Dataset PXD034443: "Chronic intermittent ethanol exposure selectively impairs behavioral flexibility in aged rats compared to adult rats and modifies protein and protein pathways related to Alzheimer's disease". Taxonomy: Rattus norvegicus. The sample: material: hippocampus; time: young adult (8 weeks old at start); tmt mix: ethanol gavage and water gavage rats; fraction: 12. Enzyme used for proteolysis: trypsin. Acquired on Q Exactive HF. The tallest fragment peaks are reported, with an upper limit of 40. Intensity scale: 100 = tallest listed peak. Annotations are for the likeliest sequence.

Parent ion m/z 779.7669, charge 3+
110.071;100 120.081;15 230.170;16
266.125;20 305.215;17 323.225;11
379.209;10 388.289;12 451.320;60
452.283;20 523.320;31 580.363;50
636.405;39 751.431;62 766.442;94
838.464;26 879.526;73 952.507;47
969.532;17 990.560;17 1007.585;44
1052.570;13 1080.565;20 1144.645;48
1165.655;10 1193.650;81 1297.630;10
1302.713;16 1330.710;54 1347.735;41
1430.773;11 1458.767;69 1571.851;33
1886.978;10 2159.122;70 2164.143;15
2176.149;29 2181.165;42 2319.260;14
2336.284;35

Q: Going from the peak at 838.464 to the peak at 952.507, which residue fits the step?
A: Measured gap 114.043 versus residue mass 114.043: a match to asparagine (N).

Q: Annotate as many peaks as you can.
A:
  110.071 imm. H
  120.081 imm. F
  266.125 int. HQ
  305.215 whole tag
  379.209 int. QLH
  451.320 y1
  452.283 b1
  523.320 b2
  580.363 y2
  636.405 b3
  751.431 b4
  766.442 y3
  838.464 b5
  879.526 y4
  952.507 b6
  990.560 y5-NH3
  1007.585 y5
  1052.570 a7
  1080.565 b7
  1144.645 y6
  1165.655 a8
  1193.650 b8
  1302.713 a9
  1330.710 b9
  1430.773 a10
  1458.767 b10
  1571.851 b11
  1886.978 b13

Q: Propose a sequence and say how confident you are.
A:
* (+304.21)-FAIDSNQLHQLWEK(+304.21) | 99%

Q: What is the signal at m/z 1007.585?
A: The peak at m/z 1007.585 comes from y5, that is, the last 5 residues (QLWEK), charge 1+.

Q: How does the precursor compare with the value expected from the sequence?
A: The calculated value is m/z 779.7664, and the resulting error is +0.6 ppm.

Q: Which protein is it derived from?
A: Phosphatidylinositol 4,5-bisphosphate 5-phosphatase A (Inpp5j, Q9JMC1), residues 613 to 626.